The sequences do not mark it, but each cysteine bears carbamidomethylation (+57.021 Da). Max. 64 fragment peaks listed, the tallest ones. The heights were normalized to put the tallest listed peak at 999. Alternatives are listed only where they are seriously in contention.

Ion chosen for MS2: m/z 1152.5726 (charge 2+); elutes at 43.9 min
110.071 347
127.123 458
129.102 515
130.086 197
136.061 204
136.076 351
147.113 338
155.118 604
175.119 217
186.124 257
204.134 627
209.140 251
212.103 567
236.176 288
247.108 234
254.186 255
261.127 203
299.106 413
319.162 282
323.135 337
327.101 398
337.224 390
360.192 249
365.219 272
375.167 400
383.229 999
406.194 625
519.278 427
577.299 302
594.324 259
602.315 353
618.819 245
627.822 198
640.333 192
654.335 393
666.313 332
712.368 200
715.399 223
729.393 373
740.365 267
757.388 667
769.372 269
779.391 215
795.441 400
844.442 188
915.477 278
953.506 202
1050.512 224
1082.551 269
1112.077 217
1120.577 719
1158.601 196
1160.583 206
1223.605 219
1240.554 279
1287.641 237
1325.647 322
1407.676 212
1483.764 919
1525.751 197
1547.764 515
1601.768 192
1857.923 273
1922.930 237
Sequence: (+26.02)-KVEPNYPVEATAAEIM(+15.99)LSDGK
Confidence: toss-up
Measured neutral mass: 2303.131 Da
Annotation:
110.071 347 ?
127.123 458 a(1)+
129.102 515 y(1)-H2O+
130.086 197 y(1)-NH3+
136.061 204 ?
136.076 351 imm Y
147.113 338 y(1)+
155.118 604 b(1)+
175.119 217 ?
186.124 257 y(2)-H2O+
204.134 627 y(2)+
209.140 251 ?
212.103 567 internal PN
236.176 288 b(2)-H2O+
247.108 234 ?
254.186 255 b(2)+
261.127 203 internal IM(+15.99)
299.106 413 ?
319.162 282 y(3)+
323.135 337 ?
327.101 398 ?
337.224 390 ?
360.192 249 internal YPV
365.219 272 b(3)-H2O+
375.167 400 internal PNY
383.229 999 b(3)+
406.194 625 y(4)+
519.278 427 y(5)+
577.299 302 b(10)++
594.324 259 b(5)+
602.315 353 y(6)-CH4SO+
618.819 245 b(11)-H2O++
627.822 198 b(11)++
640.333 192 ?
654.335 393 b(12)-H2O++
666.313 332 y(6)+
712.368 200 ?
715.399 223 y(7)-CH4SO+
729.393 373 a(6)+
740.365 267 b(6)-NH3+
757.388 667 b(6)+
769.372 269 ?
779.391 215 y(7)+
795.441 400 ?
844.442 188 y(8)-CH4SO+
915.477 278 y(9)-CH4SO+
953.506 202 b(8)+
1050.512 224 y(10)+
1082.551 269 b(9)+
1112.077 217 ?
1120.577 719 parent-CH4SO++
1158.601 196 y(12)-CH4SO+
1160.583 206 ?
1223.605 219 ?
1240.554 279 ?
1287.641 237 y(13)-CH4SO+
1325.647 322 ?
1407.676 212 ?
1483.764 919 y(15)-CH4SO+
1525.751 197 b(14)+
1547.764 515 y(15)+
1601.768 192 ?
1857.923 273 y(18)-CH4SO+
1922.930 237 ?

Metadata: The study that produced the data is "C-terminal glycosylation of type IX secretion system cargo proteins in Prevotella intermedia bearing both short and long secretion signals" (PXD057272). The biological source of the sample is Prevotella intermedia ATCC 25611 = DSM 20706. The protease here was trypsin. The peptides were measured on Orbitrap Fusion Lumos.